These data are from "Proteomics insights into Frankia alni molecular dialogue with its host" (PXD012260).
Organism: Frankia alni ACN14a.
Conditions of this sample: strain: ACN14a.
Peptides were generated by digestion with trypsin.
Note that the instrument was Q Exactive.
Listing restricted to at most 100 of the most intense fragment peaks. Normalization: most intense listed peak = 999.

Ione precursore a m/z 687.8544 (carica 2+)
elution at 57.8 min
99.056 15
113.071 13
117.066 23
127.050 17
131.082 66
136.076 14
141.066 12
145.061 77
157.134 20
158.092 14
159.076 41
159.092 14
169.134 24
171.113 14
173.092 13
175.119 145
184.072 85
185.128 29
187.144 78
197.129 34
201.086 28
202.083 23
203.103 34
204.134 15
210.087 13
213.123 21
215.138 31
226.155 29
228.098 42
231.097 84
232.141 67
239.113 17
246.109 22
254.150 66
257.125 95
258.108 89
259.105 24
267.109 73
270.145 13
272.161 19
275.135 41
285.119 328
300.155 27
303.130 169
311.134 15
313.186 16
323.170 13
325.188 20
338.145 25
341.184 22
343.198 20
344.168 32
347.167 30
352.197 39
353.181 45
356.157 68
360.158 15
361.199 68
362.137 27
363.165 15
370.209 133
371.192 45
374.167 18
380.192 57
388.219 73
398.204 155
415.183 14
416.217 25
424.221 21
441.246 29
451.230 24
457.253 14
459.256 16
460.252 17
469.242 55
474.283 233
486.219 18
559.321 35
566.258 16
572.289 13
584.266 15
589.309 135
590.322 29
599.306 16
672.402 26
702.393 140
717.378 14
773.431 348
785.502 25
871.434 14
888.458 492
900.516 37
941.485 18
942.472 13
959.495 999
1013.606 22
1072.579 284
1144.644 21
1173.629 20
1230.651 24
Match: GSGTIADALDLWR
ID confidence: very strong, 99%
Molecular formula: C60H95N17O20
Calculated mass: 1373.6939 Da
Error: +0.2 ppm
Protein match: Acyl-CoA dehydrogenase (FRAAL0378, Q0RTP4)
Protein positions: 228-240
Taxon: Frankia alni
Precursor neutral mass: 1373.694 Da
Fragment matches:
* 117.066 = a2
* 127.050 = b2-H2O
* 131.082 = internal GT-CO
* 141.066 = internal GT-H2O
* 145.061 = b2
* 157.134 = internal IA-CO
* 158.092 = y1-NH3
* 159.076 = internal GT
* 159.092 = imm. W
* 175.119 = y1
* 184.072 = b3-H2O
* 185.128 = internal IA
* 187.144 = internal TI-CO
* 197.129 = internal TI-H2O
* 202.083 = b3
* 215.138 = internal TI
* 228.098 = internal SGT-H2O
* 246.109 = internal SGT
* 254.150 = internal GTI-H2O
* 258.108 = internal ADA
* 272.161 = internal GTI
* 275.135 = a4
* 285.119 = b4-H2O
* 300.155 = internal IAD
* 303.130 = b4
* 343.198 = internal GTIA
* 361.199 = y2
* 371.192 = internal IADA
* 388.219 = a5
* 398.204 = b5-H2O
* 415.183 = internal DALD
* 416.217 = b5
* 457.253 = y3-NH3
* 469.242 = b6-H2O
* 474.283 = y3
* 572.289 = y4-NH3
* 584.266 = b7-H2O
* 589.309 = y4
* 702.393 = y5
* 773.431 = y6
* 871.434 = y7-NH3
* 888.458 = y7
* 941.485 = y8-H2O
* 942.472 = y8-NH3
* 959.495 = y8
* 1072.579 = y9
* 1173.629 = y10
* 1230.651 = y11
Likely co-fragmented peptide: TEMLDLIVIDGR (2+), giving b2 231.097, y2 232.141, y3 347.167, b3 362.137, y4 460.252, y5 559.321, y6 672.402, y8 900.516, y9 1013.606, y10 1144.644